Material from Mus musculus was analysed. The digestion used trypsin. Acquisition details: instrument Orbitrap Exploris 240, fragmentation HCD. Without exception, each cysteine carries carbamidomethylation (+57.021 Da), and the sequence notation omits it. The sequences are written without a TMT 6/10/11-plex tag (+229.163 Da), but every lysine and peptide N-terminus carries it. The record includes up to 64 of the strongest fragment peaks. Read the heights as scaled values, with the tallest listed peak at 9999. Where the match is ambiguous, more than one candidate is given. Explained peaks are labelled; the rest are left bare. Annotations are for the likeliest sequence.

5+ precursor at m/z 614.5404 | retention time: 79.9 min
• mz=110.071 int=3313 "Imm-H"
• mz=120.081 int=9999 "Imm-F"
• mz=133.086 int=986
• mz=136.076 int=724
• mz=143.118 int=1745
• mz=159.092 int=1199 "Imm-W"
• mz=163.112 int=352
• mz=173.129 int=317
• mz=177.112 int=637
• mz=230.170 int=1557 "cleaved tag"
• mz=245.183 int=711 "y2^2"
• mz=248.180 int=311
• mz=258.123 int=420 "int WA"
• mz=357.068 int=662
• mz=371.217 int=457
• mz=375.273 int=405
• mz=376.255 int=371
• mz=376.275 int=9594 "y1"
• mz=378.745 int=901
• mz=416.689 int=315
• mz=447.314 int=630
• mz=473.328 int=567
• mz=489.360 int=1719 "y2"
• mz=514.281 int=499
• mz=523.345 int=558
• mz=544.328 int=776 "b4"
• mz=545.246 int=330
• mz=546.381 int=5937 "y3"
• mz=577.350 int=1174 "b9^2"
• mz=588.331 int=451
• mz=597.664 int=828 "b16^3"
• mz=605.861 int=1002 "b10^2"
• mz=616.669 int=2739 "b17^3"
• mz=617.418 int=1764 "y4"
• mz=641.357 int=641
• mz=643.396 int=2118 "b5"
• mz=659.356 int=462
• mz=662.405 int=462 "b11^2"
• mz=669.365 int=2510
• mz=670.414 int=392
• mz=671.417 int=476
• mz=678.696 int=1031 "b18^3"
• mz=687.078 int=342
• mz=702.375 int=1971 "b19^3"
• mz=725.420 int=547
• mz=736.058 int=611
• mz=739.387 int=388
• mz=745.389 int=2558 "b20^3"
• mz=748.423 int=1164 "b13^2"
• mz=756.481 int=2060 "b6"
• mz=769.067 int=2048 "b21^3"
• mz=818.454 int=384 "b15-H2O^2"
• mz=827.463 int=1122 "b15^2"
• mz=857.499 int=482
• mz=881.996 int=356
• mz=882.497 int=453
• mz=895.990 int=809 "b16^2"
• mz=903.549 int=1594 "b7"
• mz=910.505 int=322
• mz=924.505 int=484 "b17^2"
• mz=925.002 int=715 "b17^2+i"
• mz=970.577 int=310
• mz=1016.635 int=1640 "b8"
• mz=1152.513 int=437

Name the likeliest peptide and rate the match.
ATAAVIFLHGLGDTGHGWAEAFAGIK
Probability: 0.99